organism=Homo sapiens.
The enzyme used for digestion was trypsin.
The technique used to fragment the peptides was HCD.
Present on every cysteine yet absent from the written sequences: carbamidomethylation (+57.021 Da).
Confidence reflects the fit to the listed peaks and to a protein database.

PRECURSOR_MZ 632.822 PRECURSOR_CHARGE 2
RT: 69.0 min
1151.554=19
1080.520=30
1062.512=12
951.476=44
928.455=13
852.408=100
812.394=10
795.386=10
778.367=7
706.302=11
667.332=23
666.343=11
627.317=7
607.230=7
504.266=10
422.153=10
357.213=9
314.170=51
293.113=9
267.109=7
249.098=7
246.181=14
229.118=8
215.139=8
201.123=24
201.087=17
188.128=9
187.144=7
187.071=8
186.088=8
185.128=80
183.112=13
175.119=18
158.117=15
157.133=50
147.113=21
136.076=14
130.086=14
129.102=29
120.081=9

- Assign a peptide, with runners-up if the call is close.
  LAEVGQYEQ[+0.9840]VK (0.98)

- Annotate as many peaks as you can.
  129.102 is y1-H2O, 130.086 is y1-NH3, 136.076 is Imm-Y, 147.113 is y1, 157.133 is a2, 185.128 is b2, 186.088 is int. GQ, 201.087 is int. AE, 201.123 is int. EV-CO, 229.118 is int. EV, 246.181 is y2, 293.113 is int. YE, 314.170 is b3, 357.213 is y3-H2O, 422.153 is int. YEQ[+0.9840], 504.266 is y4, 667.332 is y5, 778.367 is y6-NH3, 795.386 is y6, 852.408 is y7, 951.476 is y8, 1062.512 is y9-H2O, 1080.520 is y9, 1151.554 is y10